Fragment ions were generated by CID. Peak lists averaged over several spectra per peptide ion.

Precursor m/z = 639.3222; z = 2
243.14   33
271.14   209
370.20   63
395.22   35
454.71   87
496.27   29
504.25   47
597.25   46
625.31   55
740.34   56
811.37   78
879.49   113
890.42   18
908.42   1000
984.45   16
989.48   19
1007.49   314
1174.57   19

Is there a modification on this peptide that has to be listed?
No reportable modification.

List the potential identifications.
NGVVPADETTFK
Probability: 99%
Alternatives: none

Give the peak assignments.
243.14 (a3) | 271.14 (b3) | 370.20 (b4) | 395.22 (y3) | 454.71 (y8^2+) | 496.27 (y4) | 504.25 (y9^2+) | 625.31 (y5) | 740.34 (y6) | 811.37 (y7) | 890.42 (y8-H2O) | 908.42 (y8) | 984.45 (b10) | 989.48 (y9-H2O) | 1007.49 (y9)